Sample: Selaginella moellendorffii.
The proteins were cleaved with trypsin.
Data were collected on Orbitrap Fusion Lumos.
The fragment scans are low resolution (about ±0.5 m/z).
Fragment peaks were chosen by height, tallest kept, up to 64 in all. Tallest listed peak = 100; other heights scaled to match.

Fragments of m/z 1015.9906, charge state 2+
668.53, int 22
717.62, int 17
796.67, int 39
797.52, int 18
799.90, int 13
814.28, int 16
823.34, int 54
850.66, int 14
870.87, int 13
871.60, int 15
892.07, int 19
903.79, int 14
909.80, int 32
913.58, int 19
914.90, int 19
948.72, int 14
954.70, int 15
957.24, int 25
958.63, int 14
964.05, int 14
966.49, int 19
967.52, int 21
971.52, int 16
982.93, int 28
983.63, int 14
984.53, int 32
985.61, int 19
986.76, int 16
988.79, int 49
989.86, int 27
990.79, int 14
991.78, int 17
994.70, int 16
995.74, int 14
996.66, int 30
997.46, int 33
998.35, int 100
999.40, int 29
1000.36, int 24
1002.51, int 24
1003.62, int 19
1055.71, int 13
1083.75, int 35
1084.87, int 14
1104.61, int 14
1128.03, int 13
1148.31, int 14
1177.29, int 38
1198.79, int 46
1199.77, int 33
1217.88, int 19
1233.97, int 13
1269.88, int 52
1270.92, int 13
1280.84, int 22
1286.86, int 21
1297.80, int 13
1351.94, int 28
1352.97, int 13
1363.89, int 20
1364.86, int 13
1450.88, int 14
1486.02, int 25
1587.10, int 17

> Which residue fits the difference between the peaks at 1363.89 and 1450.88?
gap=86.99; residue=serine (S); residue mass=87.03

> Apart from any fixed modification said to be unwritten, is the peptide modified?
The answer is no.

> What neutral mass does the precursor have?
2029.967 Da, obtained as 2 × (m/z − 1.00728).

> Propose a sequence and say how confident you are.
VLTMTSEADSSLQSTFASR
Confidence: 99%

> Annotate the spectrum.
668.53 = y6, 796.67 = y7, 909.80 = y8, 996.66 = y9, 1083.75 = y10, 1198.79 = y11, 1269.88 = y12, 1486.02 = y14, 1587.10 = y15, 948.72 = b9, 1363.89 = b13, 1450.88 = b14, 1104.61 = b11-H2O, 1217.88 = b12-H2O, 797.52 = y7 isotope, 1084.87 = y10 isotope, 1199.77 = y11 isotope, 1270.92 = y12 isotope, 1364.86 = b13 isotope

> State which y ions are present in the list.
y6, y7, y8, y9, y10, y11, y12, y14 and y15.